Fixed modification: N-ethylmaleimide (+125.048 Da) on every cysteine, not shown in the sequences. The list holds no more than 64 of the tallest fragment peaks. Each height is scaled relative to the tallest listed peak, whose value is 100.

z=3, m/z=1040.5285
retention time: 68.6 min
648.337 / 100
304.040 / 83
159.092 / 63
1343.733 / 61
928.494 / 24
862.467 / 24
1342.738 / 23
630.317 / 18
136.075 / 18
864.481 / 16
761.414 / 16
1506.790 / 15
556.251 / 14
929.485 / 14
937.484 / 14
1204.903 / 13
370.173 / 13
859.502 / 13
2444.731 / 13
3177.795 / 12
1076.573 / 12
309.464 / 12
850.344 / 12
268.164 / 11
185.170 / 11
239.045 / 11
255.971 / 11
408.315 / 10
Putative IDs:
* VSPAFQNAIPTGNWMYPVANVTLPAGFEK: 60%
Neutral mass: 3118.564 Da
Ion assignments: 648.337 [y6], 761.414 [y7], 862.467 [y8], 1342.738 [y13], 630.317 [b6], 928.494 [b9], 268.164 [internal-PVA], 370.173 [internal-PTGN], 556.251 [internal-PTGNW], 136.075 [Imm-Y], 159.092 [Imm-W]

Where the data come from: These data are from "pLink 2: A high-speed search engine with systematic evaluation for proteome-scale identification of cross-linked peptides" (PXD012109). The sample was prepared from Escherichia coli. Recorded for this sample: material: periplasmic proteins; medium: M9 medium; mixed: unlabeled and 15N-labeled cells; fraction: 7. The proteins were cleaved with trypsin. Note that the data were acquired on Q Exactive with HCD fragmentation.